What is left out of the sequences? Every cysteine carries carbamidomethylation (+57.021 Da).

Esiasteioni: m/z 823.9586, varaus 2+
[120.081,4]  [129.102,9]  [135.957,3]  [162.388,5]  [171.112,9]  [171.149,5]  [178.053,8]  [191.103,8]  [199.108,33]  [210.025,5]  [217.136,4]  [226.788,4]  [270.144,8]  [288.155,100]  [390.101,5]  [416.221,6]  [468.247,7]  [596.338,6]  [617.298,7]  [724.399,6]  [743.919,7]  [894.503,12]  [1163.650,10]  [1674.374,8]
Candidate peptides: {"GAKPEAAVVAPATPVPTA": "90%"}
Elemental formula: C74H123N19O23
Monoisotopic mass: 1645.9039 Da
Precursor error: -0.8 ppm
Explained intensity: 69%
Cleavages seen: 5 of 17
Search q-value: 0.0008
Species: Salmo salar
Precursor neutral mass: 1645.903 Da
Order taken from the database: G1-V8, V9-A10, P11-T13, P14-V15, T17-A18
Marked peaks: {"288.155": "y3+", "199.108": "int(TP)", "894.503": "b10+", "1163.650": "b13+", "171.112": "int(AV)", "191.103": "y2+", "270.144": "y3-H2O+", "468.247": "int(PEAAV)", "724.399": "b8+"}

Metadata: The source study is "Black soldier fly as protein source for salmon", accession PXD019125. Species sampled: Salmo salar. Skin mucus soluble protein (20 µg in PBS, pH 8 with ammonium bicarbonate) digested with trypsin overnight; nanoLC (Ultimate 3000) coupled to Q Exactive LC-MS/MS; MaxQuant label-free (MaxLFQ) quantification against salmon proteome. Sample details: material: skin mucus; time: 7 weeks of feeding. Digest: trypsin. Which instrument and fragmentation? Q Exactive and HCD.